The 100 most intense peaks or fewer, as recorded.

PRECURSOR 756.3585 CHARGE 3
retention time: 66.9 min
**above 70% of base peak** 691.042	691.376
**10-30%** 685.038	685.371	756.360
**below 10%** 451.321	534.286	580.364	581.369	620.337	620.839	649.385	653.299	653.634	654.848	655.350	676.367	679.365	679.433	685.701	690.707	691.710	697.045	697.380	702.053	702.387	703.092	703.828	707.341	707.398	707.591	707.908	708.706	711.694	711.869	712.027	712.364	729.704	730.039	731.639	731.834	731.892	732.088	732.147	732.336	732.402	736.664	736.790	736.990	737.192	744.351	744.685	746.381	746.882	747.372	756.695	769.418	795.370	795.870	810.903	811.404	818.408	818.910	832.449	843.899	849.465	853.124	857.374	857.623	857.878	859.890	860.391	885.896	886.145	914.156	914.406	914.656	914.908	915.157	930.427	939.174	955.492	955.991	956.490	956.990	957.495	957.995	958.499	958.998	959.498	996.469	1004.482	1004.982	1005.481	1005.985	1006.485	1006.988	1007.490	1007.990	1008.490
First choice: (tmtpro)-NDITTSFRS(ph)NS(ph)EK(tmtpro), near certain
PTMs: a TMTpro tag on the N-terminus, phosphorylation on S9, phosphorylation on S11 and a TMTpro tag on K13
Chemical formula: C77[13C]14H151N21[15N]4O37P2
Share of listed intensity explained: 16%
Cleavages seen: 5 of 12
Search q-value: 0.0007
Source protein: Multidrug resistance protein 2 (PF3D7_1447900, Q8IKZ6)
Organism: Plasmodium falciparum
Neutral mass: 2266.054 Da
Residues whose order the peaks leave open: N1-D2, I3-T5, S6-R8, S9-S11
Peaks accounted for: 756.360 is precursor^3, 756.695 is precursor^3+i, 580.364 is y2, 451.321 is y1, 620.337 is b8^2, 534.286 is b2, 795.370 is b11-H3PO4^2, 711.869 is b10-H3PO4^2, 620.839 is b8^2+i, 859.890 is b12-H3PO4^2, 818.408 is y11-H3PO4^2, 795.870 is b11-H3PO4^2+i, 860.391 is b12-H3PO4^2+i, 654.848 is b9-H3PO4^2, 649.385 is y3-H3PO4, 930.427 is y5-H3PO4, 818.910 is y11-H3PO4^2+i, 581.369 is y2+i, 849.465 is b5, 655.350 is b9-H3PO4^2+i

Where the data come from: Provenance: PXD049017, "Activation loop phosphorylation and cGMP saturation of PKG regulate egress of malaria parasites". Taxonomy: Plasmodium falciparum 3D7. Sample details: strain: 3D7; material: schizonts; treatment: compound 2 for 2 h then washout for 15 min; extract: phosphopeptides (SMOAC TiO2 and Fe-NTA), high pH reversed-phase fraction; tmt mix: PKG-GFP control, pkg T695A and pkg T695E lines (rapamycin treated), 3 biological x 2 technical replicates; fraction: 4. Proteins were proteolysed with trypsin. Recorded with CID fragmentation (instrument: Orbitrap Eclipse).